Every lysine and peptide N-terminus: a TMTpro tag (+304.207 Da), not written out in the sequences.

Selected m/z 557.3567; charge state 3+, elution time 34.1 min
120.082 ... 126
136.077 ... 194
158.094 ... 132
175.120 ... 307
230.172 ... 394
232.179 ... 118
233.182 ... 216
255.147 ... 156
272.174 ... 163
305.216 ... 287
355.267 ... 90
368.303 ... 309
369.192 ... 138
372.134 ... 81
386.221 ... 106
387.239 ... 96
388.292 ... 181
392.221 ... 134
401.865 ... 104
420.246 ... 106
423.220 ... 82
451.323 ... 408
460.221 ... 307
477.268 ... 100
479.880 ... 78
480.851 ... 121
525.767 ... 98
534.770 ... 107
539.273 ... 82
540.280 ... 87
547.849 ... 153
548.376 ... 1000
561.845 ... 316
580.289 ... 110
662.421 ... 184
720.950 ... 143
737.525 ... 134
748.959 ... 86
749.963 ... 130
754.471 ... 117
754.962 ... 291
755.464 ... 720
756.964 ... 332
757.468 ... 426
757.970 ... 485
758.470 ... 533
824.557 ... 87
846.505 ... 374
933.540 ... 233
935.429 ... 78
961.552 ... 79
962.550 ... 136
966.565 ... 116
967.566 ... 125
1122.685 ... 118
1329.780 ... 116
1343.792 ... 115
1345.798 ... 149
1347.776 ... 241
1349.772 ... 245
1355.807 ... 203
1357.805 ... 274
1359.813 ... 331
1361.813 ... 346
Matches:
1. KSPSNPK (firm)
Mods: only the fixed ones
Monoisotopic mass: 1669.0344 Da
Backbone bonds with an ion: 5 of 6
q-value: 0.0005
Taxon: Mus musculus
Neutral mass: 1669.048 Da
Residues whose order the peaks leave open: P3-S4
Annotated peaks:
120.082 ... 126 [none]
136.077 ... 194 [none]
158.094 ... 132 [none]
175.120 ... 307 [none]
230.172 ... 394 [none]
232.179 ... 118 [none]
233.182 ... 216 [none]
255.147 ... 156 [none]
272.174 ... 163 [none]
305.216 ... 287 [cleaved tag]
355.267 ... 90 [none]
368.303 ... 309 [none]
369.192 ... 138 [none]
372.134 ... 81 [none]
386.221 ... 106 [none]
387.239 ... 96 [none]
388.292 ... 181 [none]
392.221 ... 134 [none]
401.865 ... 104 [none]
420.246 ... 106 [none]
423.220 ... 82 [none]
451.323 ... 408 [y1]
460.221 ... 307 [none]
477.268 ... 100 [none]
479.880 ... 78 [none]
480.851 ... 121 [none]
525.767 ... 98 [none]
534.770 ... 107 [none]
539.273 ... 82 [none]
540.280 ... 87 [none]
547.849 ... 153 [none]
548.376 ... 1000 [y2]
561.845 ... 316 [b5^2+]
580.289 ... 110 [none]
662.421 ... 184 [y3]
720.950 ... 143 [none]
737.525 ... 134 [b1]
748.959 ... 86 [none]
749.963 ... 130 [none]
754.471 ... 117 [none]
754.962 ... 291 [none]
755.464 ... 720 [none]
756.964 ... 332 [none]
757.468 ... 426 [none]
757.970 ... 485 [none]
758.470 ... 533 [none]
824.557 ... 87 [b2]
846.505 ... 374 [y5]
933.540 ... 233 [y6]
935.429 ... 78 [none]
961.552 ... 79 [none]
962.550 ... 136 [none]
966.565 ... 116 [none]
967.566 ... 125 [none]
1122.685 ... 118 [b5]
1329.780 ... 116 [none]
1343.792 ... 115 [none]
1345.798 ... 149 [none]
1347.776 ... 241 [none]
1349.772 ... 245 [none]
1355.807 ... 203 [none]
1357.805 ... 274 [none]
1359.813 ... 331 [none]
1361.813 ... 346 [none]

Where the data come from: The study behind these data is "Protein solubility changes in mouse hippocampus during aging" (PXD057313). The sample comes from Mus musculus. The sample: run type: fraction series; material: hippocampus; fraction: 15. Protein digestion was performed with trypsin. MS instrument: Orbitrap Exploris 480 | fragmentation: HCD.